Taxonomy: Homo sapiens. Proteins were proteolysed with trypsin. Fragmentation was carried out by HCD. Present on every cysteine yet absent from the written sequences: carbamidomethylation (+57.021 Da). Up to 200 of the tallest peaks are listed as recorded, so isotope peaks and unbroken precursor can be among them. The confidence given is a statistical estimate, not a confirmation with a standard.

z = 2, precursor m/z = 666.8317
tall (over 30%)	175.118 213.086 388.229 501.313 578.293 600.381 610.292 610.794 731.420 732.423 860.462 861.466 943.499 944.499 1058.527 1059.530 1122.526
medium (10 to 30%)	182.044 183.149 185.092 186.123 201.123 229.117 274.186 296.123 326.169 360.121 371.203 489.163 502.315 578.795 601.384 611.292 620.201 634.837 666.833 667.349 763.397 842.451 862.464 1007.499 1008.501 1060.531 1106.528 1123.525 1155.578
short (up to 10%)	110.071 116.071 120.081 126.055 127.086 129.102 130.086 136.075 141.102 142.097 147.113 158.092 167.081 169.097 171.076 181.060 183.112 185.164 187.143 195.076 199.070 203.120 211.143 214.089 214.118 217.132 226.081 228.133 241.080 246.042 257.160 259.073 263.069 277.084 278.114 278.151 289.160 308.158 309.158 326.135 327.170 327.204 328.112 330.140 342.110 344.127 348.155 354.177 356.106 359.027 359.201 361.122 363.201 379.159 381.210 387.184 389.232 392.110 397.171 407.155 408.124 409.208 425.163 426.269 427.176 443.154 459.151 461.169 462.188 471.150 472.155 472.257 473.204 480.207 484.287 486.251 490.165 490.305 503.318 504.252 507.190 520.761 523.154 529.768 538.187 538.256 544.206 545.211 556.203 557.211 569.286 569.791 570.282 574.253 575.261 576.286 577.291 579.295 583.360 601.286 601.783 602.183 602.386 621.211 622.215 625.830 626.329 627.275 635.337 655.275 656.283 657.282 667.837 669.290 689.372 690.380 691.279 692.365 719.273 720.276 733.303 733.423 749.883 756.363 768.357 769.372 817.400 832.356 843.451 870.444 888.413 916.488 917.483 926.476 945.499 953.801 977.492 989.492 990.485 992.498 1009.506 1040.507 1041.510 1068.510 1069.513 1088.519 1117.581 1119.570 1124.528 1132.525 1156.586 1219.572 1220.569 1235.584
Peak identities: 175.118 = y(1) +R, 274.186 = y(2) +V, 388.229 = y(3) +N, 501.313 = y(4) +I, 600.381 = y(5) +V, 731.420 = y(6) +M, 860.462 = y(7) +E, 1007.499 = y(8) +M(ox), 504.252 = y(8)++, 1122.526 = y(9) +D, 1219.572 = y(10) +P, 610.292 = y(10)++, 211.143 = b(2) +LP, 326.169 = b(3) +D, 473.204 = b(4) +M(ox), 832.356 = b(7) +EMV, 158.092 = y(1)-NH3, 257.160 = y(2)-NH3, 371.203 = y(3)-NH3, 484.287 = y(4)-NH3, 583.360 = y(5)-NH3, 842.451 = y(7)-H2O, 943.499 = y(8)-CH4SO, 989.492 = y(8)-H2O, 472.257 = y(8)-CH4SO++, 1058.527 = y(9)-CH4SO, 1155.578 = y(10)-CH4SO, 578.293 = y(10)-CH4SO++, 601.286 = y(10)-H2O++, 308.158 = b(3)-H2O, 409.208 = b(4)-CH4SO, 669.290 = b(6)-CH4SO, 768.357 = b(7)-CH4SO, 183.149 = a(2), 634.837 = p-CH4SO++, 666.833 = p++, 185.092 = int. PD-CO, 186.123 = int. NV-CO, 213.086 = int. PD, 214.118 = int. NV, 228.133 = int. IN, 259.073 = int. M(ox)E-H2O, 263.069 = int. DM(ox), 277.084 = int. M(ox)E, 327.204 = int. VIN, 360.121 = int. PDM(ox), 392.110 = int. DM(ox)E, 408.124 = int. M(ox)EM, 426.269 = int. VINV, 489.163 = int. PDM(ox)E, 507.190 = int. M(ox)EMV, 523.154 = int. DM(ox)EM, 620.201 = int. PDM(ox)EM, 719.273 = int. PDM(ox)EMV, 214.089 = int. PD M+1, 309.158 = b(3)-H2O M+1, 327.170 = b(3) M+1, 361.122 = int. PDM(ox) M+1, 389.232 = y(3) M+1, 490.165 = int. PDM(ox)E M+1, 502.315 = y(4) M+1, 503.318 = y(4) M+2, 578.795 = y(10)-CH4SO++ M+1, 579.295 = y(10)-CH4SO++ M+2, 601.384 = y(5) M+1, 601.783 = y(10)-H2O++ M+1, 602.386 = y(5) M+2, 610.794 = y(10)++ M+1, 611.292 = y(10)++ M+2, 635.337 = p-CH4SO++ M+1, 720.276 = int. PDM(ox)EMV M+1, 732.423 = y(6) M+1, 733.423 = y(6) M+2, 843.451 = y(7)-H2O M+1, 861.466 = y(7) M+1, 862.464 = y(7) M+2, 944.499 = y(8)-CH4SO M+1, 945.499 = y(8)-CH4SO M+2, 1008.501 = y(8) M+1, 1009.506 = y(8) M+2, 1059.530 = y(9)-CH4SO M+1, 1060.531 = y(9)-CH4SO M+2, 1123.525 = y(9) M+1, 1124.528 = y(9) M+2, 1156.586 = y(10)-CH4SO M+1, 1220.569 = y(10) M+1
Ranking:
1. LPDM(ox)EMVINVR: 99%
Theoretical neutral mass: 1331.6577 Da; Precursor error: -6.7 ppm; Species: Homo sapiens; Measured neutral mass: 1331.649 Da; Stretches of unproven order: none